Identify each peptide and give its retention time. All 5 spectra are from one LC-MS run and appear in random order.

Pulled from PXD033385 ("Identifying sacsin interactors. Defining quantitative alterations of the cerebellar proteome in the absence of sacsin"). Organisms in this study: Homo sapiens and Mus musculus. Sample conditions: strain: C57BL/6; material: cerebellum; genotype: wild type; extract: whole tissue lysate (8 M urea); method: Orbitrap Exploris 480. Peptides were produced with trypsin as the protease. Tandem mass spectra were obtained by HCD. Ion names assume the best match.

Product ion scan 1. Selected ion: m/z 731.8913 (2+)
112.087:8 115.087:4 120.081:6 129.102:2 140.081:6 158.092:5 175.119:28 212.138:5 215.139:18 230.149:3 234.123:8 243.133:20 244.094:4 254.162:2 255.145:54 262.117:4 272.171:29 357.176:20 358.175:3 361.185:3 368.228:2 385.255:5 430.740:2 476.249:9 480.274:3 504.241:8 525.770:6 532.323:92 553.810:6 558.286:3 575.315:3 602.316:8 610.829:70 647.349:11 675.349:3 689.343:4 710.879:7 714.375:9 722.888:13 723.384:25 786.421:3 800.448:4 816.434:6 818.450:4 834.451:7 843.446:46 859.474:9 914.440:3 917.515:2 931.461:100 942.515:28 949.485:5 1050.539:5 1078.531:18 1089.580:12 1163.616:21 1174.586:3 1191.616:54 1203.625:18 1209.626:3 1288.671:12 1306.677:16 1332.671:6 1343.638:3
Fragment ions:
175.12  y1
272.17  y2
385.26  y3
532.32  y4
647.35  y5
430.74  y7^2+
480.27  y8^2+
553.81  y9^2+
610.83  y10^2+
675.35  y11^2+
243.13  b2
357.18  b3
504.24  b4
816.43  b7
931.46  b8
1078.53  b9
1191.62  b10
1288.67  b11
158.09  y1-NH3
254.16  y2-H2O
255.15  y2-NH3
368.23  y3-NH3
786.42  y6-NH3
843.45  y7-NH3
942.52  y8-NH3
1089.58  y9-NH3
1203.63  y10-NH3
602.32  y10-NH3^2+
1332.67  y11-NH3
914.44  b8-NH3
1174.59  b10-NH3
215.14  a2
476.25  a4
1050.54  a9
1163.62  a10
722.89  p-H2O^2+
723.38  p-NH3^2+
234.12  int. NF-CO
244.09  int. EN
262.12  int. NF
361.19  int. NFV
112.09  imm(R-NH3)
120.08  imm(F)
What it could be:
- LENFVGRDFLPR (0.99)
tR = 68.7 min

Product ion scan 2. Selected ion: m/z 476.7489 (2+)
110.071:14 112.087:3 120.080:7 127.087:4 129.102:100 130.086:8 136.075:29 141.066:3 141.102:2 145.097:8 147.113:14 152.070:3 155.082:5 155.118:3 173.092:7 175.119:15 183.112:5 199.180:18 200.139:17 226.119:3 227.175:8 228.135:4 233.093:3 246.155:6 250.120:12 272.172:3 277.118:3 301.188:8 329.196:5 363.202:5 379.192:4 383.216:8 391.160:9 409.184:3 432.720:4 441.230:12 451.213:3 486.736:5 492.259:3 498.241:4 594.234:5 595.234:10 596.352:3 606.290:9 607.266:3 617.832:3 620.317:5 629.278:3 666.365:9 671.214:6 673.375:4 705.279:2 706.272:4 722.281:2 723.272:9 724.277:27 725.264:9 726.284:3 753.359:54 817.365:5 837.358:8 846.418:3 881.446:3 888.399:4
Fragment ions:
147.11  y1
250.12  y2
363.20  y3
606.29  y5
753.36  y6
881.45  y7
441.23  y7^2+
200.14  b2
129.10  y1-H2O
130.09  y1-NH3
233.09  y2-NH3
432.72  y7-NH3^2+
183.11  b2-NH3
329.20  b3-H2O
391.16  int. FEN
120.08  imm(F)
What it could be:
- AKFENLCK (0.99)
tR = 21.0 min

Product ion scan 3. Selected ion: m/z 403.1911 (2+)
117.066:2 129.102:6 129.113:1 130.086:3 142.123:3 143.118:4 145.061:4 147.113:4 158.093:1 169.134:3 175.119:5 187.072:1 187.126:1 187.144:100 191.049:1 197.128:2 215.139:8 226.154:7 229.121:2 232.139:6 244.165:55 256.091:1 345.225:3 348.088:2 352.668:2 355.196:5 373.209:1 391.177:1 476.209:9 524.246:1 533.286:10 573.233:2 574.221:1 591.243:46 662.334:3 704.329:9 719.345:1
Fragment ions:
147.11  y1
244.17  y2
373.21  y3
591.24  y5
704.33  y6
352.67  y6^2+
215.14  b2
129.10  y1-H2O
130.09  y1-NH3
226.15  y2-H2O
355.20  y3-H2O
573.23  y5-H2O
574.22  y5-NH3
197.13  b2-H2O
187.14  a2
348.09  int. DCE
What it could be:
- TLDCEPK (0.99)
tR = 17.9 min

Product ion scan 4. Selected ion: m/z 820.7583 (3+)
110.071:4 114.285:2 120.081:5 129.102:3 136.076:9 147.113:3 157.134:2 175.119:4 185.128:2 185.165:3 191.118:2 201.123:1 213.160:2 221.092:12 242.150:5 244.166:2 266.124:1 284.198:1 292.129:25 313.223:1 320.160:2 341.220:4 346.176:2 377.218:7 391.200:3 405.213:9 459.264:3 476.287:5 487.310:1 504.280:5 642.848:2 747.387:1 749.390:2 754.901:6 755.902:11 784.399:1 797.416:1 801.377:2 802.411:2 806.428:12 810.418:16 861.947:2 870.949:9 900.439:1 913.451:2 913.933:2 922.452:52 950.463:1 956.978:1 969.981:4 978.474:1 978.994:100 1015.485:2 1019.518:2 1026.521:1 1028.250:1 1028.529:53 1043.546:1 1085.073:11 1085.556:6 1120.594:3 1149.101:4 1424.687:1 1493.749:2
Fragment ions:
175.12  y1
487.31  y4
755.90  y13^2+
806.43  y14^2+
870.95  y15^2+
922.45  y16^2+
978.99  y17^2+
1028.53  y18^2+
1085.07  y19^2+
1120.59  y20^2+
1149.10  y21^2+
221.09  b2
292.13  b3
405.21  b4
504.28  b5
950.46  b9
747.39  y13-NH3^2+
797.42  y14-H2O^2+
861.95  y15-H2O^2+
913.45  y16-H2O^2+
913.93  y16-NH3^2+
969.98  y17-H2O^2+
1019.52  y18-H2O^2+
377.22  a4
476.29  a5
157.13  int. AL-CO
185.13  int. AL
185.17  int. LV-CO
213.16  int. LV
242.15  int. QI
284.20  int. ALV
341.22  int. GALV
136.08  imm(Y)
What it could be:
- YGALVICETPEQIANLEEVGRR (0.99)
tR = 68.0 min

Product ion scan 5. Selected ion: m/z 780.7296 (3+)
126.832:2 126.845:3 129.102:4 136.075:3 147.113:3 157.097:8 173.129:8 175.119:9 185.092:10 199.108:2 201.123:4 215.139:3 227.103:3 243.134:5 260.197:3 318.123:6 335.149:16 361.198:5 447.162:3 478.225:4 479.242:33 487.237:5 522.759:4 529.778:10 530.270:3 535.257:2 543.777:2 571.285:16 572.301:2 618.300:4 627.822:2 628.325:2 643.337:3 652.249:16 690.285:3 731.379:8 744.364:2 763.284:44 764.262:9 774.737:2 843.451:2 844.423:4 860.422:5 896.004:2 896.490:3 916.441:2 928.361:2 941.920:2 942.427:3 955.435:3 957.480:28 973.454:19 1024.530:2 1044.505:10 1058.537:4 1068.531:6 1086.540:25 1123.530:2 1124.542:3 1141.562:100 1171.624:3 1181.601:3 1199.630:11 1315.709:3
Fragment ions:
175.12  y1
361.20  y2
618.30  y4
731.38  y5
860.42  y6
957.48  y7
479.24  y7^2+
1044.51  y8
522.76  y8^2+
1141.56  y9
571.29  y9^2+
627.82  y10^2+
243.13  b2
572.30  b5
744.36  b7
916.44  b9
973.45  b10
487.24  b10^2+
1086.54  b11
543.78  b11^2+
1199.63  b12
1124.54  y9-NH3
955.44  b10-H2O
478.23  b10-H2O^2+
1068.53  b11-H2O
535.26  b11-NH3^2+
1181.60  b12-H2O
215.14  a2
1171.62  a12
774.74  p-H2O^3+
157.10  int. PS-CO
185.09  int. PS
199.11  int. PE-CO
227.10  int. PE
628.33  y10^2+ isotope
What it could be:
- LENSKN[+0.9840]GTAGLIPSPELQEWR (0.90)
tR = 57.8 min